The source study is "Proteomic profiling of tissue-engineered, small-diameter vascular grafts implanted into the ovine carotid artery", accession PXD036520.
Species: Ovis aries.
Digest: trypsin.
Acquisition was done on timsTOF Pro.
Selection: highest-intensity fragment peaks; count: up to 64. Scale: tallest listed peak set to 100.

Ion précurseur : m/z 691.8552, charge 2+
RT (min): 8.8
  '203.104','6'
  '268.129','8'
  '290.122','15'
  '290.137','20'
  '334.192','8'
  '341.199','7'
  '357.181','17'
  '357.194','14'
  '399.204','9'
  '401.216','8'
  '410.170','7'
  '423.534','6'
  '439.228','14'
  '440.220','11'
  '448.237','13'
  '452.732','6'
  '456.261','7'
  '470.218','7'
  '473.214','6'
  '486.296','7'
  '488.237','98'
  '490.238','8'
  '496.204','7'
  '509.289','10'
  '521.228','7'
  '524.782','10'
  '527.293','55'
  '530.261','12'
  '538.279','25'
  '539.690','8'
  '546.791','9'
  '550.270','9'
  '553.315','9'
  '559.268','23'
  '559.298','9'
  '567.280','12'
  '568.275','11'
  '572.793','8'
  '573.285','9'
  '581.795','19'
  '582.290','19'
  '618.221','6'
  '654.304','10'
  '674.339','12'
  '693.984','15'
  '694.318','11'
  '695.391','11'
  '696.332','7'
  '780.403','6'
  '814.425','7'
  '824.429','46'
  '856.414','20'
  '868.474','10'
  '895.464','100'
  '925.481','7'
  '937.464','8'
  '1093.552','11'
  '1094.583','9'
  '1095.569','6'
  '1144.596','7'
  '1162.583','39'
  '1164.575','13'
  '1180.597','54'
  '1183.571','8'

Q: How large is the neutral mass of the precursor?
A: (m/z − 1.00728) × 2 = 1381.696 Da.

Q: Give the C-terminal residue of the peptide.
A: Serine, written S.

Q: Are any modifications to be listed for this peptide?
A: No, none.

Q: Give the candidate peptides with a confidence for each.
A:
- KAGQAAPAEAPTSPS 90%

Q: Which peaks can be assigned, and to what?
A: 203.104 y2 +PS, 290.137 y3 +S, 488.237 y5 +PT, 559.268 y6 +A, 856.414 y9 +PAE, 1183.571 y13, 456.261 b5, 527.293 b6 +A, 695.391 b8 +PA, 824.429 b9 +E, 895.464 b10 +A, 448.237 b10++, 1093.552 b12 +PT, 1180.597 b13 +S, 470.218 y5-H2O, 439.228 b5-NH3, 509.289 b6-H2O, 538.279 b12-H2O++, 1162.583 b13-H2O, 581.795 b13-H2O++, 582.290 b13-NH3++, 567.280 internal PAEAPT